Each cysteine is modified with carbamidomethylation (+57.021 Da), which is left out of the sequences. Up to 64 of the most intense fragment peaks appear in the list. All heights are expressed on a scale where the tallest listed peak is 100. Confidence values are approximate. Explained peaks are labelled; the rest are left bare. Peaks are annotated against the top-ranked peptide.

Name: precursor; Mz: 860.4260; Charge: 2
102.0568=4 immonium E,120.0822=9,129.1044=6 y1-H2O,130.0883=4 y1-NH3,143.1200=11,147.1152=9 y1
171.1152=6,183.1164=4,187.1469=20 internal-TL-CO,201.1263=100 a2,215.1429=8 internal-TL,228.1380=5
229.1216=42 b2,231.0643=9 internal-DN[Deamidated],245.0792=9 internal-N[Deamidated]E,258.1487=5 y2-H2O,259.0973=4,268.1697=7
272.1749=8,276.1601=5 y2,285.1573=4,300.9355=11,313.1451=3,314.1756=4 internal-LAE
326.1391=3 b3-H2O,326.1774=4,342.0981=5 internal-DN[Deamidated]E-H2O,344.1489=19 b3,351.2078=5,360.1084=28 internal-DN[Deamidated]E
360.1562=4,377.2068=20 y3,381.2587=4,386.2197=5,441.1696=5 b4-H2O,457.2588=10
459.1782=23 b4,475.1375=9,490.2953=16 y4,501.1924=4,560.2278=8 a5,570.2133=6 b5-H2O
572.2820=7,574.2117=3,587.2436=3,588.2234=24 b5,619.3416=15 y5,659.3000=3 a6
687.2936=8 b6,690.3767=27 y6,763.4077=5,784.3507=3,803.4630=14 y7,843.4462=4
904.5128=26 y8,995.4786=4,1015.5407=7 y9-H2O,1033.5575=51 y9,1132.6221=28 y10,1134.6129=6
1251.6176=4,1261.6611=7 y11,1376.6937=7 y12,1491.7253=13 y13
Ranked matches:
1. DIDN[Deamidated]EVETLAELTEK	99%
PTMs: deamidation on N4 | Calculated monoisotopic mass: 1718.8098 Da | Error: +16.1 ppm | Cleavages seen: 13 of 14 | Protein: Trigger factor (tig, A0A1D2L5E3)

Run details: The sample: material: bacterial cells; medium: meat simulation medium; time: exponential growth phase. The protein sample was treated with trypsin for digestion. Acquired on Q Exactive HF-X with HCD.